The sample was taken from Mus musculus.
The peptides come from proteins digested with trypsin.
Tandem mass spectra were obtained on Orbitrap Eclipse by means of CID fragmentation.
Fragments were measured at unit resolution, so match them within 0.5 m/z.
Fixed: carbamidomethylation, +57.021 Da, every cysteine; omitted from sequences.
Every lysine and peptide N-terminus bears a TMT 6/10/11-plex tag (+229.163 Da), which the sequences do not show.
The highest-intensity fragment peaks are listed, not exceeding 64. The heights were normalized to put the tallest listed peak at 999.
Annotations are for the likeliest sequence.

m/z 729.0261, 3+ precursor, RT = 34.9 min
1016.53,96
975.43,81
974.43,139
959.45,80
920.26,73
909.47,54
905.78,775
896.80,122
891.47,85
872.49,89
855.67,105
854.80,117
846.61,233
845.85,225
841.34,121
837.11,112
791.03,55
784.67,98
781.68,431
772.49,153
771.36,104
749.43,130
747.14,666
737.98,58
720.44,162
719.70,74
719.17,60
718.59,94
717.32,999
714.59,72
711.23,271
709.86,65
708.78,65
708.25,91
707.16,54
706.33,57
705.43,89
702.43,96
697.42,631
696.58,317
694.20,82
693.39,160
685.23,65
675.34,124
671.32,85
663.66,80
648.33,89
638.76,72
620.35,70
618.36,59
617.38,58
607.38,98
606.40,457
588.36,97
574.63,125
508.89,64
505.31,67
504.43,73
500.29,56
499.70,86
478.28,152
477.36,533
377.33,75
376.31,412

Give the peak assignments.
376.31 → y1 +K
477.36 → y2 +T
606.40 → y3 +E
693.39 → y4 +S
909.47 → y6 +DT
708.25 → y11^2
771.36 → b5
872.49 → b6 +T
959.45 → b7 +S
1016.53 → b8 +G
508.89 → b8^2
574.63 → b9^2 +M
638.76 → b10^2 +E
696.58 → b11^2 +D
747.14 → b12^2 +T
905.78 → b15^2 +SET
588.36 → y3-H2O
675.34 → y4-H2O
891.47 → y6-H2O
737.98 → b12-H2O^2
781.68 → b13-H2O^2
377.33 → y1 M+1
478.28 → y2 M+1
607.38 → y3 M+1
694.20 → y4 M+1

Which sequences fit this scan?
LDNAQTSGMEDTSETK
Chance of being right: 99%

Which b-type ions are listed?
b5, b6, b7, b8, b9, b10, b11, b12 and b15.